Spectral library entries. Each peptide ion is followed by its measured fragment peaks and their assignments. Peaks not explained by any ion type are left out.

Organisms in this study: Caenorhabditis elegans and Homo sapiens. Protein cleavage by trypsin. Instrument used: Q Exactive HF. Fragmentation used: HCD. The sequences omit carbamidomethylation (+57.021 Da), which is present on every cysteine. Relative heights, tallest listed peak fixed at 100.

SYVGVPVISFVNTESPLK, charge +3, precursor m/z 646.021
136.076	17.1 imm(Y)
147.113	10.1 y1
157.097	4.7 int VG
169.134	40.8 int VP-CO
183.149	7.1 int PL-CO
185.092	5.0 int SP
197.129	42.8 int VP
207.113	10.6 int SF-CO
211.144	7.8 int PL
223.108	100.0 a2
235.108	6.9 int SF
251.103	40.5 b2
310.212	13.8 int PVI
350.172	7.0 b3
353.220	4.6 int VGVP
357.250	33.4 y3
389.182	11.5 b4-H2O
397.245	7.0 int PVIS
407.192	15.8 b4
444.283	23.6 y4
478.264	6.7 a5
488.251	5.1 b5-H2O
506.261	11.5 b5
573.326	6.0 y5
603.315	5.3 b6
674.375	12.3 y6
770.405	4.5 y7-H2O
771.392	6.8 y7-NH3
788.416	32.0 y7
887.484	18.6 y8
1034.554	10.1 y9
1104.565	4.7 y10-NH3
1121.586	22.4 y10
1234.671	11.3 y11
Assignment confidence: 99%

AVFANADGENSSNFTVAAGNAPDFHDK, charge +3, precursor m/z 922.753
191.118	15.2 int FA-CO
219.113	22.7 int FA
253.093	14.1 int HD
262.142	15.0 y2
301.116	9.5 int NAD
318.181	70.9 b3
333.156	31.1 int FAN
389.219	13.5 b4
399.199	35.3 y3
404.192	18.9 int FANA
486.238	15.0 b5-NH3
546.267	41.7 y4
557.272	9.4 b6-NH3
574.296	13.9 b6
612.241	13.0 int PDFHD
661.288	10.0 y5
740.333	12.8 y6-H2O
758.348	100.0 y6
829.387	29.9 y7
943.421	19.7 y8
1000.451	76.3 y9
1054.456	9.7 y10-NH3
1071.488	63.0 y10
1125.500	13.7 y11-NH3
1142.522	97.8 y11
1241.587	30.4 y12
1342.643	38.1 y13
1489.689	12.6 y14
1603.737	12.8 y15
Assignment confidence: 98%

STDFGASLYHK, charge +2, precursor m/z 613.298
86.097	83.4 imm(L/I)
88.040	11.2 imm(D)
110.072	100.0 imm(H)
120.081	44.0 imm(F)
129.103	46.3 y1-H2O
130.087	36.3 y1-NH3
136.076	25.7 imm(Y)
147.113	78.3 y1
161.092	30.8 a2
171.077	38.5 b2-H2O
173.129	13.9 int SL-CO
189.087	27.6 b2
201.124	11.2 int SL
266.162	16.7 y2-H2O
284.172	32.3 y2
286.103	28.6 b3-H2O
304.114	21.3 b3
447.235	11.2 y3
647.351	13.7 y5
775.410	30.9 y7
922.476	11.4 y8
1037.503	14.8 y9
Assignment confidence: 99%

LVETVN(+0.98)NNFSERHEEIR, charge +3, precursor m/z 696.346
173.129	6.4 int TV-CO
175.119	19.9 y1
185.165	100.0 a2
201.124	12.1 int TV
213.087	8.4 int ET-H2O
213.160	38.2 b2
229.119	8.8 int VE
231.098	4.7 int ET
288.203	29.4 y2
342.204	4.0 b3
417.247	6.2 y3
420.228	5.2 y6++
425.240	5.3 b4-H2O
658.821	16.2 y10++
683.350	5.6 y5
707.331	5.2 y11-NH3++
715.843	29.0 y11++
764.347	6.9 y12-H2O++
773.356	30.4 y12++
822.888	21.9 y13++
873.414	40.8 y14++
928.933	20.1 y15-H2O++
937.937	78.6 y15++
987.470	14.8 y16++
Assignment confidence: 95%

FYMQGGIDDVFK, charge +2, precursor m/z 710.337
101.071	11.2 imm(Q)
104.053	24.6 imm(M)
120.081	86.2 imm(F)
129.102	21.0 y1-H2O
130.086	10.7 y1-NH3
136.076	82.4 imm(Y)
143.118	13.8 int GI-CO
147.113	21.9 y1
171.113	8.1 int GI
228.134	7.0 int GGI
260.107	11.1 int MQ
283.144	100.0 a2
294.181	23.7 y2
311.138	46.6 b2
393.250	10.0 y3
480.742	6.0 y9-H2O++
508.277	10.4 y4
623.303	10.7 y5
793.412	5.8 y7
850.433	29.9 y8
961.464	15.9 y9-NH3
978.485	5.6 y9
1109.530	14.7 y10
Assignment confidence: 99%